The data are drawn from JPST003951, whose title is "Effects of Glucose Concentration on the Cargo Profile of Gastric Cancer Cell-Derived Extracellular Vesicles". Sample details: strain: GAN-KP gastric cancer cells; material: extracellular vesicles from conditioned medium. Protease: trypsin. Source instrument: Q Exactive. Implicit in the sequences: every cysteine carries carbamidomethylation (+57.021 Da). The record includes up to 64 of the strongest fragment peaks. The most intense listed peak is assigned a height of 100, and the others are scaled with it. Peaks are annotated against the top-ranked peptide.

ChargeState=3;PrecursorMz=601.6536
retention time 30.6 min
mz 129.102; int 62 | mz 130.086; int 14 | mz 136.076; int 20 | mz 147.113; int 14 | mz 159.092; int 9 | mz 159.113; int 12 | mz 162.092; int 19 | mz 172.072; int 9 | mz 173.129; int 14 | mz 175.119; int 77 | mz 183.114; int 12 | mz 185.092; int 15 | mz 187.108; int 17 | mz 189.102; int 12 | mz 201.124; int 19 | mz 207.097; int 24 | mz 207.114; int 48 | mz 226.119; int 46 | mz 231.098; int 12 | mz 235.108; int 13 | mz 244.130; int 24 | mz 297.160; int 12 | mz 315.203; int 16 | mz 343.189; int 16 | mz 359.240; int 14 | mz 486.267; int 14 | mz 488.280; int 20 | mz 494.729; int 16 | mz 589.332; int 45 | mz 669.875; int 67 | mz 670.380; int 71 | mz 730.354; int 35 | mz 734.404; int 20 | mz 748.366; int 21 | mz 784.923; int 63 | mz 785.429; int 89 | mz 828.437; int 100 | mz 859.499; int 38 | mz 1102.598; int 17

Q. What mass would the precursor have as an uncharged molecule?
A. 1801.939 Da. Working: subtract the proton mass 1.00728 from the m/z, then multiply by 3.

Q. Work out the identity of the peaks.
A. 175.119 (y1); 359.240 (y3); 488.280 (y4); 589.332 (y5); 669.875 (y11^2); 734.404 (y12^2); 784.923 (y13^2); 828.437 (y14^2); 235.108 (b2); 494.729 (b8^2); 207.114 (a2); 231.098 (internal TE); 670.380 (y11^2+i); 785.429 (y13^2+i)

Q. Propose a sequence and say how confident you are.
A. FSTEHRTELLTEALR
Match confidence: very high

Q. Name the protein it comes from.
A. DnaJ heat shock protein family (Hsp40) member C13 (Dnajc13, D4AFX7), residues 85 to 99.